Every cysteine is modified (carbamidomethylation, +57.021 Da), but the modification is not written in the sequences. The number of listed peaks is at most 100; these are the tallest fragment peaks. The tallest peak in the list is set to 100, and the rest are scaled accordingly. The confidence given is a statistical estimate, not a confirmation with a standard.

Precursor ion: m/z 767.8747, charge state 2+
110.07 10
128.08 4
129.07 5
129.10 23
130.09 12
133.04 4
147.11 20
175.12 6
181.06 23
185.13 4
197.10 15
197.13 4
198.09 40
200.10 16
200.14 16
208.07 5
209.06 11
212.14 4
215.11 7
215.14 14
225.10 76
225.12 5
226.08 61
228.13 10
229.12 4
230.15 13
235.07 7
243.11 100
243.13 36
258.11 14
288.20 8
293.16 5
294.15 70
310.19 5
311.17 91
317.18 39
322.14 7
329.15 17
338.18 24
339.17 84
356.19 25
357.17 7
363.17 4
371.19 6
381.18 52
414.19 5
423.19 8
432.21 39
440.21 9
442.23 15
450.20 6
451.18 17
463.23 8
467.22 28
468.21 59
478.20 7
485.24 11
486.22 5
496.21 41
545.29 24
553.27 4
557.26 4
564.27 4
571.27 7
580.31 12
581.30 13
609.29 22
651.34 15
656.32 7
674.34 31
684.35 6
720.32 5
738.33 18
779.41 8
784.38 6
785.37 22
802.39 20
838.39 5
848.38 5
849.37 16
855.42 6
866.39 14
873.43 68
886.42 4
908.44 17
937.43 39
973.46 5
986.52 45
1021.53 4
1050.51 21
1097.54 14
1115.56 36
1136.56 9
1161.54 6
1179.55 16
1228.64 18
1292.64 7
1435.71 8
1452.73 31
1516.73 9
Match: QNIELAQEIDSM[Oxidation]K (firm, 99%)
Monoisotopic mass: 1533.7345 Da
Precursor error: +0.2 ppm
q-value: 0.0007
Protein match: SFRICE_007223 (SFRICE_007223, A0A2H1VJ85)
Order taken from the database: Q1-N2
Interpreted peaks:
y1	147.11
y2	294.15
y3	381.18
y4	496.21
y5	609.29
y6	738.33
y7	866.39
y8	937.43
y9	1050.51
y10	1179.55
y11	1292.64
b2	243.11
b3	356.19
b4	485.24
y1-18	129.10
y1-17	130.09
y2-64	230.15
y3-64	317.18
y3-18	363.17
y4-64	432.21
y4-18	478.20
y5-64	545.29
y6-64	674.34
y6-18	720.32
y7-64	802.39
y7-18	848.38
y7-17	849.37
y8-64	873.43
y9-64	986.52
y10-64	1115.56
y10-18	1161.54
y11-64	1228.64
b2-18	225.10
b2-17	226.08
b3-18	338.18
b3-17	339.17
b4-18	467.22
b4-17	468.21
b5-18	580.31
b5-17	581.30
b6-18	651.34
b7-18	779.41
b8-18	908.44
b9-18	1021.53
b10-18	1136.56
a2	215.11
internal LA	185.13
internal AQ	200.10
internal NI-28	200.14
internal IE-28	215.14
internal IE-18	225.12
internal NI	228.13
internal ID	229.12
internal SM[Oxidation]	235.07
internal IE	243.13
internal QE	258.11
internal AQE	329.15
internal NIE	357.17
internal QEI	371.19
internal ELAQ	442.23

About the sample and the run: The study covers Spodoptera frugiperda and Trichoplusia ni. Conditions of this sample: strain: Sf21; material: cells; extract: tryptic peptides, high pH reversed-phase prefractionated; method: MaxQuant Andromeda peak list, HCD FTMS. Proteins were digested with trypsin. Fragment m/z values are singly charged equivalents where a charge could be assigned, and as recorded otherwise.